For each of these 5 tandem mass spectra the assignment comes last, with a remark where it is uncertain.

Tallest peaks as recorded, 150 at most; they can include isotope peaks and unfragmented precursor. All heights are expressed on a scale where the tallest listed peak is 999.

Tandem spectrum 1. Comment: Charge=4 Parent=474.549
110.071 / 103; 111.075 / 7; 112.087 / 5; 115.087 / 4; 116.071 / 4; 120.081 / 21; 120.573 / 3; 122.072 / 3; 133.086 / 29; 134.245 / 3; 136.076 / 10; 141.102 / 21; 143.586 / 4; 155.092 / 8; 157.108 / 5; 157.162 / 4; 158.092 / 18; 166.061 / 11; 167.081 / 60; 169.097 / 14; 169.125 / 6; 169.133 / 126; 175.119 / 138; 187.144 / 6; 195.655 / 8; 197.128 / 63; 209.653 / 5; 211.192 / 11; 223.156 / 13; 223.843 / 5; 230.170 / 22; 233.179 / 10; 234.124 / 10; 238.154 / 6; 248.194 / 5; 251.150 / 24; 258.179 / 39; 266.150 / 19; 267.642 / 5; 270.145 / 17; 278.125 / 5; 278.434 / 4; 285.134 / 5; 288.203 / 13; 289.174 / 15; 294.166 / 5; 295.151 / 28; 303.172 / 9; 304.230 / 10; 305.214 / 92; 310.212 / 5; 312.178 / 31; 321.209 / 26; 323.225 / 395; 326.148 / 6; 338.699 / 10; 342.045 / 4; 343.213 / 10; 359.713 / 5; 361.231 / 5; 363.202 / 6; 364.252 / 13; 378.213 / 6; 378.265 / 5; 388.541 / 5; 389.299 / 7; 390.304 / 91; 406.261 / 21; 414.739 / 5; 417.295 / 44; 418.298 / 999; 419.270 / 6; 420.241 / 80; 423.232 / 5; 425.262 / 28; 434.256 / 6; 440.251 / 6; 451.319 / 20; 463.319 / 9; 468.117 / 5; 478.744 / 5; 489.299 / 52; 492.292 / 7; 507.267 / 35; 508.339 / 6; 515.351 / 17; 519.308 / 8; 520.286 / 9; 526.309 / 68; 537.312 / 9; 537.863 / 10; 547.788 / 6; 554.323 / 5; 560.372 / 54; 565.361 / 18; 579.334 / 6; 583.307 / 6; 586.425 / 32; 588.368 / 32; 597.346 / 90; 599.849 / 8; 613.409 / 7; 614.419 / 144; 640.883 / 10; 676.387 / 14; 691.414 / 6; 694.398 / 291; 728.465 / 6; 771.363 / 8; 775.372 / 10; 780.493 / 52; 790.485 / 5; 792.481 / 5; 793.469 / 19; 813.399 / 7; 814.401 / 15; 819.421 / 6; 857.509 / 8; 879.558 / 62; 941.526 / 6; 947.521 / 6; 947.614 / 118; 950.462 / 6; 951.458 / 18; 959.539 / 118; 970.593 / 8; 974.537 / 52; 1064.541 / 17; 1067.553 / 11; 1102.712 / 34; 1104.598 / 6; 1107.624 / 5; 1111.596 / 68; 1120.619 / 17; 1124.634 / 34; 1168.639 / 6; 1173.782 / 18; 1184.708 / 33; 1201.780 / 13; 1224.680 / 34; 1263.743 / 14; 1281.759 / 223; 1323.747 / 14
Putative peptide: [+304.2071]-IPPPIGTERLARIR as its M+2 isotope
Reliability: high, 98%
Close rivals: none close
Peak assignments: 418.298 b1, 1281.759 y11, 175.119 y1, 305.214 tag ion, 390.304 a1, 879.558 b6, 1184.708 y10, 158.092 y1-NH3, 515.351 b2, 288.203 y2, 157.108 y1-H2O, 112.087 R-NH3 immonium

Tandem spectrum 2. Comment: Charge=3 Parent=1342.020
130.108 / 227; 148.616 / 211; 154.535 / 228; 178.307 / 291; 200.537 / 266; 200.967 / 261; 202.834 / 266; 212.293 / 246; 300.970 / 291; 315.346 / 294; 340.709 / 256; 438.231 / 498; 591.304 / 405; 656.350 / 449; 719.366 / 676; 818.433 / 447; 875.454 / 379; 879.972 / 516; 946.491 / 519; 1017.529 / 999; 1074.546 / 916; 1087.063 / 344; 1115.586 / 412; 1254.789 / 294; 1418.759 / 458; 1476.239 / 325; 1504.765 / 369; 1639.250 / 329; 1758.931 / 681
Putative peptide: [+304.2071]-GNDGAVGAAGPP[+15.9949]GPTGPTGPP[+15.9949]GFP[+15.9949]GAVGAK[+304.2071]GEAGP[+15.9949]QGAR
Reliability: very low, 30%
Close rivals: none close
Peak assignments: 1017.529 b9, 1074.546 b10, 1758.931 y16, 719.366 b5, 946.491 b8, 879.972 y16^2+, 1418.759 y12, 818.433 b6, 1115.586 y21^2+, 591.304 b3, 875.454 b7, 1087.063 y20^2+

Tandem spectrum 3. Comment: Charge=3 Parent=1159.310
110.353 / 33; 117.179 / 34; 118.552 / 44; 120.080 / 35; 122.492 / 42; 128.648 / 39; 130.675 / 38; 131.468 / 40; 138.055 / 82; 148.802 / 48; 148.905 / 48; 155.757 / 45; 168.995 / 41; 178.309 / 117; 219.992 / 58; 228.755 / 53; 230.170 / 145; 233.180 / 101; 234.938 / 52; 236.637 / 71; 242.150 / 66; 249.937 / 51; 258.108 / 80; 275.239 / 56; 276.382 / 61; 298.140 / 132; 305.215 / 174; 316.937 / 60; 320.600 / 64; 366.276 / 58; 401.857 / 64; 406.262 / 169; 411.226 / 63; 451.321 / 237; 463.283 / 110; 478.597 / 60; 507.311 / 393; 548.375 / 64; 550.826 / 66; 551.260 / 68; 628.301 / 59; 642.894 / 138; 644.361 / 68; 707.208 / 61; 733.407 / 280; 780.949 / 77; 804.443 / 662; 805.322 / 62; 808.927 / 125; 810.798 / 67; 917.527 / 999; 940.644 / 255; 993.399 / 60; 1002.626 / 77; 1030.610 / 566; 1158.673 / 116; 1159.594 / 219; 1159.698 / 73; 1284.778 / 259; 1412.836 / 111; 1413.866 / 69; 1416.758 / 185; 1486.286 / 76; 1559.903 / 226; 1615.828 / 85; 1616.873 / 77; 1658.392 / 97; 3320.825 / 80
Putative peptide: [+304.2071]-TTPEALIQEEQASTIFQSEQGK[+304.2071]K[+304.2071]
Reliability: high, 99%
Close rivals: none close
Peak assignments: 917.527 b6, 804.443 b5, 1030.610 b7, 507.311 b2, 733.407 b4, 1284.778 y6, 940.644 y3, 451.321 y1, 1559.903 y8, 1416.758 b10, 305.215 tag ion, 406.262 b1, 642.894 y6^2+, 298.140 int(PEA), 1412.836 y7, 258.108 int(QE), 242.150 int(IQ), 411.226 int(PEAL), 120.080 F immonium

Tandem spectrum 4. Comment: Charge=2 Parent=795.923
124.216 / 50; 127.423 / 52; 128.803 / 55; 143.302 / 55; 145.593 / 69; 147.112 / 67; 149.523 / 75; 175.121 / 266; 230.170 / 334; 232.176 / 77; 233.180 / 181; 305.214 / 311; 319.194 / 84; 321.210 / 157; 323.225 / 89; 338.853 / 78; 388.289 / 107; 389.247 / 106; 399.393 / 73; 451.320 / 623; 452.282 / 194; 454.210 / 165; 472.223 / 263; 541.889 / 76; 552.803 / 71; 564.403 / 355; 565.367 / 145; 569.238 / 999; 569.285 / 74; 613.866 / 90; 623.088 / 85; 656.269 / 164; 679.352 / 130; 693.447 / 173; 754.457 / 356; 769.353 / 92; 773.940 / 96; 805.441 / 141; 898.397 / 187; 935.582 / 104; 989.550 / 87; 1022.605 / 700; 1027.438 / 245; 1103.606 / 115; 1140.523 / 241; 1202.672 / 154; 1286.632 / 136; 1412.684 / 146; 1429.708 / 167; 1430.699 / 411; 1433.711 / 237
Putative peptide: [+304.2071]-C[+45.9877]N[+0.9840]SLEEIK[+304.2071]
Reliability: fairly high, 90%
Close rivals: none close
Peak assignments: 569.238 b2, 1022.605 y6, 451.320 y1, 564.403 y2, 305.214 tag ion, 1027.438 b6, 1140.523 b7, 898.397 b5, 693.447 y3, 454.210 b1, 656.269 b3, 769.353 b4

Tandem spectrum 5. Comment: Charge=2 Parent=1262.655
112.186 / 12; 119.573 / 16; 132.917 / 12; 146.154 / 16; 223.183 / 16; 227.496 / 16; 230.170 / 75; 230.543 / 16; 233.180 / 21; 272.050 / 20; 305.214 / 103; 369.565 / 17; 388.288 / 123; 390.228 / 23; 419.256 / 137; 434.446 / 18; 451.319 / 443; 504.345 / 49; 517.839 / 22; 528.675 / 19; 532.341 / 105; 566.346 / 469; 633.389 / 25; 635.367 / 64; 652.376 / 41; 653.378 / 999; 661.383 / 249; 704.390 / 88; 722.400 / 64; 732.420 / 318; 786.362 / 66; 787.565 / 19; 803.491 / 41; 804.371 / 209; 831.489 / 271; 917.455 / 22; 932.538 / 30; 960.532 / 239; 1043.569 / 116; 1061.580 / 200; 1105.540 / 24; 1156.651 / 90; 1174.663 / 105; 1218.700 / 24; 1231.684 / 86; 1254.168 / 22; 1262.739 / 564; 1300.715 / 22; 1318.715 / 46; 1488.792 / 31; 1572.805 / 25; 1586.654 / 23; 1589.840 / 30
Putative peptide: [+304.2071]-NLEAVETLGSTSTIC[+47.9847]SDK[+304.2071]
Reliability: low, 40%
Close rivals: none close
Peak assignments: 653.378 y3, 566.346 y2, 451.319 y1, 732.420 b4, 831.489 b5, 661.383 b3, 960.532 b6, 804.371 y4, 1061.580 b7, 419.256 b1, 1043.569 b7-H2O, 1174.663 b8, 532.341 b2, 305.214 tag ion, 1156.651 b8-H2O, 1231.684 b9, 786.362 y4-H2O, 635.367 y3-H2O, 504.345 a2, 1318.715 b10, 803.491 a5, 1488.792 b12-H2O, 932.538 a6, 1589.840 b13-H2O, 633.389 a3, 1105.540 y7, 1300.715 b10-H2O, 917.455 y5

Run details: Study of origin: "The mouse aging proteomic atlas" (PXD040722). The specimen is from Mus musculus. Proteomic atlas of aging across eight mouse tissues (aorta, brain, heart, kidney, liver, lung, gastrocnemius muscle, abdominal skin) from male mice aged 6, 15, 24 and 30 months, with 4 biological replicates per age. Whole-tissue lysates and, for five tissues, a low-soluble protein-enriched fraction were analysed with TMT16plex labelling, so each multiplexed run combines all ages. Digestion: trypsin. What were the spectra measured on? Orbitrap Fusion Lumos.